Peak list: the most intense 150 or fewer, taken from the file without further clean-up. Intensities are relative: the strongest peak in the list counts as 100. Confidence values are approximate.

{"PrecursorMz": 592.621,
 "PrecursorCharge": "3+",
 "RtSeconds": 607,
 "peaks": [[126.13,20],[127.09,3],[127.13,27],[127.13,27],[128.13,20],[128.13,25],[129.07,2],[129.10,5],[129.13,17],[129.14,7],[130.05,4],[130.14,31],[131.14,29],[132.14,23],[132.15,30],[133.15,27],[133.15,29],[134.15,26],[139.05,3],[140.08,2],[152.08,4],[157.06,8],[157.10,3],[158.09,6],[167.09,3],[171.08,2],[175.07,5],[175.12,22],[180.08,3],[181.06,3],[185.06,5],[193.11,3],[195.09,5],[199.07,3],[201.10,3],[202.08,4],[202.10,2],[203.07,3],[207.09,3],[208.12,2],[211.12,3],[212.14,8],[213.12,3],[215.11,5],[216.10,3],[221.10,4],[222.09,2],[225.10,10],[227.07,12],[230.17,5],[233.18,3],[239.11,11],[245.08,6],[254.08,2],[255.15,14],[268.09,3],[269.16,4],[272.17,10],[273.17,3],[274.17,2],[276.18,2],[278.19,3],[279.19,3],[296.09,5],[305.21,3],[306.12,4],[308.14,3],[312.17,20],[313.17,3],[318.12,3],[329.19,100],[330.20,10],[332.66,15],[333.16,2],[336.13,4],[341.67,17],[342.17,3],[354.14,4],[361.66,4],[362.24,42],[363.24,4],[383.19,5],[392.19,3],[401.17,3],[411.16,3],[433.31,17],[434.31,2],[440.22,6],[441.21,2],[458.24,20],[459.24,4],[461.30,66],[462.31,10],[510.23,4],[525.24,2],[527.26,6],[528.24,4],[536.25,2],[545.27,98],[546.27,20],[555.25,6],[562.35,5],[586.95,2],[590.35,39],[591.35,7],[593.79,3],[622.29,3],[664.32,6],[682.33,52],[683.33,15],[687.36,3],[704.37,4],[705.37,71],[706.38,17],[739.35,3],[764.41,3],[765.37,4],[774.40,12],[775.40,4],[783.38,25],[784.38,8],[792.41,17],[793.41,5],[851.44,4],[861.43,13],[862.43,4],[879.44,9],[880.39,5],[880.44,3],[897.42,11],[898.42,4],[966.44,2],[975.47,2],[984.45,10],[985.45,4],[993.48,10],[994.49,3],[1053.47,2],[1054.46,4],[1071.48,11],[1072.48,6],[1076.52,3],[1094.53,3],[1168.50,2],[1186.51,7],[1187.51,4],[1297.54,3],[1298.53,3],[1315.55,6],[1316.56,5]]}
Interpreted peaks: 175.12 -> y1; 272.17 -> y2; 329.19 -> y3; 458.24 -> y4; 545.27 -> y5; 682.33 -> y6; 341.67 -> y6++; 783.38 -> y7; 392.19 -> y7++; 897.42 -> y8; 984.45 -> y9; 1071.48 -> y10; 536.25 -> y10++; 1186.51 -> y11; 1315.55 -> y12; 362.24 -> b1; 461.30 -> b2; 590.35 -> b3; 705.37 -> b4; 792.41 -> b5; 879.44 -> b6; 993.48 -> b7; 1094.53 -> b8; 158.09 -> y1-NH3; 255.15 -> y2-NH3; 312.17 -> y3-NH3; 440.22 -> y4-H2O; 441.21 -> y4-NH3; 527.26 -> y5-H2O; 528.24 -> y5-NH3; 664.32 -> y6-H2O; 332.66 -> y6-H2O++; 765.37 -> y7-H2O; 383.19 -> y7-H2O++; 880.39 -> y8-NH3; 966.44 -> y9-H2O; 1053.47 -> y10-H2O; 1054.46 -> y10-NH3; 1168.50 -> y11-H2O; 1297.54 -> y12-H2O; 687.36 -> b4-H2O; 774.40 -> b5-H2O; 861.43 -> b6-H2O; 975.47 -> b7-H2O; 1076.52 -> b8-H2O; 433.31 -> a2; 562.35 -> a3; 764.41 -> a5; 851.44 -> a6; 586.95 -> precursor-NH3+++; 157.06 -> int(SS-H2O); 175.07 -> int(SS); 185.06 -> int(DS-H2O); 202.08 -> int(SN); 203.07 -> int(DS); 207.09 -> int(HS-H2O); 211.12 -> int(TH-CO); 216.10 -> int(NT); 221.10 -> int(TH-H2O); 225.10 -> int(HS); 227.07 -> int(ED-H2O); 239.11 -> int(TH); 245.08 -> int(ED); 336.13 -> int(HSE-H2O); 354.14 -> int(HSE); 411.16 -> int(HSEG); 305.21 -> whole tag; 126.13 -> reporter; 127.13 -> reporter; 127.13 -> reporter; 128.13 -> reporter; 128.13 -> reporter; 129.13 -> reporter; 129.14 -> reporter; 130.14 -> reporter; 131.14 -> reporter; 132.14 -> reporter; 132.15 -> reporter; 133.15 -> reporter; 133.15 -> reporter; 134.15 -> reporter; 313.17 -> y3-NH3 iso1; 330.20 -> y3 iso1; 333.16 -> y6-H2O++ iso1; 342.17 -> y6++ iso1; 363.24 -> b1 iso1; 434.31 -> a2 iso1; 459.24 -> y4 iso1; 462.31 -> b2 iso1; 546.27 -> y5 iso1; 591.35 -> b3 iso1; 683.33 -> y6 iso1; 706.38 -> b4 iso1; 775.40 -> b5-H2O iso1; 784.38 -> y7 iso1; 793.41 -> b5 iso1; 862.43 -> b6-H2O iso1; 880.44 -> b6 iso1; 898.42 -> y8 iso1; 985.45 -> y9 iso1; 994.49 -> b7 iso1; 1072.48 -> y10 iso1; 1187.51 -> y11 iso1; 1298.53 -> y12-H2O iso1; 1316.56 -> y12 iso1
Match: (+304.21)-GVEDSSNTHSEGPR [almost certain, 99%]
Modified residues: a TMTpro tag on the N-terminus
Elemental formula: C65[13C]7H115N21[15N]2O29
Monoisotopic mass: 1774.8407 Da
Protein match: Proline-rich transmembrane protein 2 (Prrt2, D3ZFB6)
Species: Rattus norvegicus
Observed mass: 1774.841 Da

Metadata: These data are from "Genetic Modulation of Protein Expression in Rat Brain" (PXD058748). Biological source: Rattus norvegicus. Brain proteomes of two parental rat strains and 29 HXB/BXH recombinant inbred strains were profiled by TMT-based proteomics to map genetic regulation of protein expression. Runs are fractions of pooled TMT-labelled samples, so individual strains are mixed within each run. The sample: material: whole brain. The digest was prepared with trypsin. MS2 spectra: HCD, acquired on Orbitrap Fusion.